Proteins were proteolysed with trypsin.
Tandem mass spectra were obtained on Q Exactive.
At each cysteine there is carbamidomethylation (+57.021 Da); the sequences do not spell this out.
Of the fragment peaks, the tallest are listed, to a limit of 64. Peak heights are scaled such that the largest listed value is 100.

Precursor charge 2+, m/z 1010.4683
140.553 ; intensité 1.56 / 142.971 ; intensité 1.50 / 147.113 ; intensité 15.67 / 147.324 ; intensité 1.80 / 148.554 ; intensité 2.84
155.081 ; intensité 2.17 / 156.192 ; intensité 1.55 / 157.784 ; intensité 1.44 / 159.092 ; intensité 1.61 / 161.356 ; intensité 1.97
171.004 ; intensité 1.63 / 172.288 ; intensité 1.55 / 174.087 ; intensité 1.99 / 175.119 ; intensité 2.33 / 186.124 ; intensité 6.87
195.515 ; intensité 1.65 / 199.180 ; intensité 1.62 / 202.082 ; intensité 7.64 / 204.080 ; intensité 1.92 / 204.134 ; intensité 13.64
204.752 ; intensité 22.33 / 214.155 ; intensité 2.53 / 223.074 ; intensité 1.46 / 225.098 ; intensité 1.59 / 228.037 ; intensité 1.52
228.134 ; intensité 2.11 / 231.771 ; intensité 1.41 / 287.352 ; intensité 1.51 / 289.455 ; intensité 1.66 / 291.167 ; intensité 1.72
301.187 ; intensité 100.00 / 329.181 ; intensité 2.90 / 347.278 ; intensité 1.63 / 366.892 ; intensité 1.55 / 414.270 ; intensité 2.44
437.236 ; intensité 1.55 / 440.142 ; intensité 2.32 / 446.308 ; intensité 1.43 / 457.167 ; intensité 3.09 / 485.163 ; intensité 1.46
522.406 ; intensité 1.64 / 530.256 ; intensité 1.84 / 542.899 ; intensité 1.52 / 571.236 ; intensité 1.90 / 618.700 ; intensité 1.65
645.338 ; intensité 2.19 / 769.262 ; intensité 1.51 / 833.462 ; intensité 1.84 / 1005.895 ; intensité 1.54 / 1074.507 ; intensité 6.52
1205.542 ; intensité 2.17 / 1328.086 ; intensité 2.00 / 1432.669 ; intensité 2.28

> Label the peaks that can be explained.
301.187 -> y3, 147.113 -> y1, 204.134 -> y2, 202.082 -> b2, 186.124 -> y2-H2O, 1074.507 -> y9, 457.167 -> b5-H2O, 329.181 -> internal-TLN, 414.270 -> y4, 1432.669 -> y12, 645.338 -> y6, 1205.542 -> y10, 155.081 -> internal-PG, 228.134 -> internal-LN, 174.087 -> a2, 571.236 -> b6-NH3, 159.092 -> W immonium

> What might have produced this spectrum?
NSDGTLNLMNWECAIPGK [99%]

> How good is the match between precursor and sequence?
m/z calculated: 1010.4668. Resulting error: +1.5 ppm.